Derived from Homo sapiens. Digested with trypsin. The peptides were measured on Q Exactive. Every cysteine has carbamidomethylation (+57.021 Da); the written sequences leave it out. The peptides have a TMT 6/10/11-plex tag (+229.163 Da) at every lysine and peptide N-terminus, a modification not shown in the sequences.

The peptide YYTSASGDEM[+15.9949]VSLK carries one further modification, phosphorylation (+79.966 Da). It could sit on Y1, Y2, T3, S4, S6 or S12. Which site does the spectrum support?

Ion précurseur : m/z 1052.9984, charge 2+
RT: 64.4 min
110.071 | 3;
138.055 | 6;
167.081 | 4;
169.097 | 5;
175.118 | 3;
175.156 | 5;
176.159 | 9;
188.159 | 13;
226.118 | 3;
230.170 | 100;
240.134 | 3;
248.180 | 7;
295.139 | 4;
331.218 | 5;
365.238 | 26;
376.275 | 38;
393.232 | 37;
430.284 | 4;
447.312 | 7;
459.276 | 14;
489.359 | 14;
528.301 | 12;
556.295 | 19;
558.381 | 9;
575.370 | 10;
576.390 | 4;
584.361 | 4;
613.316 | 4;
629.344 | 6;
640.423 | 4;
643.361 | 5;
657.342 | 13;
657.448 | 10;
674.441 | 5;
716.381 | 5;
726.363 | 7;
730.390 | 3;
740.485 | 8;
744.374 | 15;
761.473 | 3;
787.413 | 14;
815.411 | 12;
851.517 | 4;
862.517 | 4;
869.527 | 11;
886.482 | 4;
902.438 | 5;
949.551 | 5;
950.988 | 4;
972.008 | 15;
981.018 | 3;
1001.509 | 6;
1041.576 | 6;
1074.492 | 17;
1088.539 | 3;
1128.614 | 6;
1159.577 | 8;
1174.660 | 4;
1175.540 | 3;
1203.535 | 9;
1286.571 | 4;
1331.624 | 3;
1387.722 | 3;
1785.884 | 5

The modification is on S12: YYTSASGDEM[+15.9949]VS[+79.9663]LK. The assignment to S12 agrees with b6 at 902.438, b8 at 1074.492 and b9 at 1203.535, while the assignment to S6 does not. With the modification on S12 there is a fit to b4 at 744.374, b5 at 815.411 and b8 at 1074.492; with it on S4 there is not. The assignment to S12 agrees with b3 at 657.342, b4 at 744.374 and b8 at 1074.492, while the assignment to T3 does not.

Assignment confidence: 0.99
Marked peaks: 376.275: y1 +K, 489.359: y2 +L, 393.232: b1 +Y, 556.295: b2 +Y, 657.342: b3 +T, 744.374: b4 +S, 815.411: b5 +A, 902.438: b6 +S, 1074.492: b8 +GD, 1203.535: b9 +E, 558.381: y3-H3PO4, 657.448: y4-H3PO4, 726.363: b4-H2O, 1286.571: b10-CH4SO, 365.238: a1, 528.301: a2, 629.344: a3, 716.381: a4, 787.413: a5, 1175.540: a9, 230.170: cleaved tag